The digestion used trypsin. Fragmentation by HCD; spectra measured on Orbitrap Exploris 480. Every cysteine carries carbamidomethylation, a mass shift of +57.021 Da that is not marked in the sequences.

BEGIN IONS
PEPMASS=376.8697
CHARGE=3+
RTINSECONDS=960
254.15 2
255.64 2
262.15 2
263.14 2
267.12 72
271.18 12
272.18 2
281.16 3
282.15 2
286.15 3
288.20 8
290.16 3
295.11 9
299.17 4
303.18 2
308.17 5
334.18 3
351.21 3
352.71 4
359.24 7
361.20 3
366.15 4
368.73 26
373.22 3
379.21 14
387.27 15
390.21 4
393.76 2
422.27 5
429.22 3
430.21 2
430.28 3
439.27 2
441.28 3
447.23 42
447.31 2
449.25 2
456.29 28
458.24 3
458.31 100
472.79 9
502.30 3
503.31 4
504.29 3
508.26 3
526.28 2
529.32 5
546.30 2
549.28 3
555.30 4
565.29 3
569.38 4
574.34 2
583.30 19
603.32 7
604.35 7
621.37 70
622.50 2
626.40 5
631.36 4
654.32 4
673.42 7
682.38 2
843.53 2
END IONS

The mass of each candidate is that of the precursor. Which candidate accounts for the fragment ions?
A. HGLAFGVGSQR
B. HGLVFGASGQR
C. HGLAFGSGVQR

A fits best. Tally of matched b and y ions: 9 for A, 3 for B and 7 for C.

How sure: 0.99
Fragment assignments:
286.15 y2-NH3
290.16 b3-H2O
303.18 y2
308.17 b3
361.20 b4-H2O
379.21 b4
390.21 y3
429.22 y4-H2O
430.21 y4-NH3
447.23 y4
508.26 b5-H2O
526.28 b5
546.30 y5
555.30 a6
565.29 b6-H2O
583.30 b6
603.32 y6